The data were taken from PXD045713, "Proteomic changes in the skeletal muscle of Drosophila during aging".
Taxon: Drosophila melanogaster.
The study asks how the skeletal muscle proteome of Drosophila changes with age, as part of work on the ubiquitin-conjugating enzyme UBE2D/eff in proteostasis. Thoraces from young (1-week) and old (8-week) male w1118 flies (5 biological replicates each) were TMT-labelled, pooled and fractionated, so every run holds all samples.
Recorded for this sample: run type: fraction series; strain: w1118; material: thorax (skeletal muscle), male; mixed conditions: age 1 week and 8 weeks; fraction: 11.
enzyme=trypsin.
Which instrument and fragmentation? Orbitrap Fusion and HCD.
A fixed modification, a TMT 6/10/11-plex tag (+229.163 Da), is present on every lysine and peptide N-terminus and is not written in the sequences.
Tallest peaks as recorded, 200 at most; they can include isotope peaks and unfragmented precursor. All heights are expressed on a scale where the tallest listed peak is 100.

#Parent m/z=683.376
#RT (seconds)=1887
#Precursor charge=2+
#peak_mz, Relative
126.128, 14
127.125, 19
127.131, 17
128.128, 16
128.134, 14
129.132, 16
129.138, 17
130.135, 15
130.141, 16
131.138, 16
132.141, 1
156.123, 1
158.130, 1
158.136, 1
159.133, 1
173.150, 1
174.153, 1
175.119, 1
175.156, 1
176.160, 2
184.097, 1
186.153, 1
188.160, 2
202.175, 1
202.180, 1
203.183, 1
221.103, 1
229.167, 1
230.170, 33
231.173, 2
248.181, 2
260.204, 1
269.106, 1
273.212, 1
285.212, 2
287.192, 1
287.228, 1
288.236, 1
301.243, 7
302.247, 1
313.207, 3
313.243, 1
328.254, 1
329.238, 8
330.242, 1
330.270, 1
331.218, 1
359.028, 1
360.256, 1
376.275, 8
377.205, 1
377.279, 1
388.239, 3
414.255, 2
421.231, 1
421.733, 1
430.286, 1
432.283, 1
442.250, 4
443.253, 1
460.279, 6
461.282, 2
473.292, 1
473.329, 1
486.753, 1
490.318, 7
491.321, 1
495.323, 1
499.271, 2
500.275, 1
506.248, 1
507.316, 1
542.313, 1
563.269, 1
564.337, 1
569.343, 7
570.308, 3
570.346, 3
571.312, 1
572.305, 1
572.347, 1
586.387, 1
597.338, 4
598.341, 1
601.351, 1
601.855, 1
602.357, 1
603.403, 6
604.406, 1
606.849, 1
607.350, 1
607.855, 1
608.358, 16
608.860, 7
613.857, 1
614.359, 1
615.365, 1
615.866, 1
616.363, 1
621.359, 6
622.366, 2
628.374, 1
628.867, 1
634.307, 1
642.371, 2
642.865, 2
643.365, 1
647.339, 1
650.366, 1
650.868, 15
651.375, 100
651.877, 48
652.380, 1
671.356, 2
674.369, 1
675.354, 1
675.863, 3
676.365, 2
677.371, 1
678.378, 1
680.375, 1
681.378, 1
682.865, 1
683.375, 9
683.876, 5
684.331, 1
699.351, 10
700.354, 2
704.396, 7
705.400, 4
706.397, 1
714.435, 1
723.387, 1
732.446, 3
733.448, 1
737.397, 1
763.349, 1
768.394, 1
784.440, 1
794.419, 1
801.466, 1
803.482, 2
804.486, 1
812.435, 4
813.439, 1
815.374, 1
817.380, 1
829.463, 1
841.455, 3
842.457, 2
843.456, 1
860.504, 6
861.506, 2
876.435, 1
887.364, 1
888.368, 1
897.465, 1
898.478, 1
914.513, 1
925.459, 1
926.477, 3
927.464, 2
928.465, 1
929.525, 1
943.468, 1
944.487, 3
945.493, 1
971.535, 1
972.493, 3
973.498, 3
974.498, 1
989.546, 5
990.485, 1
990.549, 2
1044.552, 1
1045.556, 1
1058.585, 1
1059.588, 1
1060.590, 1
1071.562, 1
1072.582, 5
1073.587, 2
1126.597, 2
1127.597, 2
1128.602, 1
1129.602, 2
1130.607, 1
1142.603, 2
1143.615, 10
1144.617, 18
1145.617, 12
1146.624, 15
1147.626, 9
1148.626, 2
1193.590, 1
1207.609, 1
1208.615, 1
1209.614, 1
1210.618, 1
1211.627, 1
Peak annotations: {"651.38": "precursor-CH4SO²⁺", "651.88": "precursor-CH4SO²⁺ 13C", "230.17": "intact tag", "127.13": "reporter ion", "129.14": "reporter ion", "127.13": "reporter ion", "131.14": "reporter ion", "129.13": "reporter ion", "130.14": "reporter ion", "128.13": "reporter ion", "130.14": "reporter ion", "126.13": "reporter ion", "128.13": "reporter ion", "699.35": "b5-CH4SO", "683.38": "precursor²⁺", "376.28": "y1", "490.32": "y2", "860.50": "y6", "603.40": "y3", "683.88": "precursor²⁺ 13C", "989.55": "y7", "812.44": "b6-CH4SO", "442.25": "b2-CH4SO", "570.31": "b4-CH4SO", "732.45": "y4", "926.48": "b7-CH4SO", "231.17": "intact tag 13C", "499.27": "b3-CH4SO", "700.35": "b5-CH4SO 13C", "861.51": "y6 13C", "803.48": "y5", "990.55": "y7 13C", "813.44": "b6-CH4SO 13C", "763.35": "b5", "377.21": "b1", "971.54": "y7-H2O", "604.41": "y3 13C", "377.28": "y1 13C", "473.29": "y2-NH3", "652.38": "precursor-CH4SO²⁺ 13C2", "506.25": "b2", "491.32": "y2 13C", "571.31": "b4-CH4SO 13C", "733.45": "y4 13C", "714.44": "y4-H2O", "876.44": "b6", "804.49": "y5 13C", "674.37": "precursor-H2O²⁺", "500.28": "b3-CH4SO 13C", "634.31": "b4", "443.25": "b2-CH4SO 13C", "563.27": "b3", "132.14": "reporter ion 13C", "990.49": "b7"}
Candidate sequences:
1) M(ox)EGAEINK 90%
Formula: C52[13C]8H102N12[15N]2O19S
Calculated mass: 1364.7375 Da
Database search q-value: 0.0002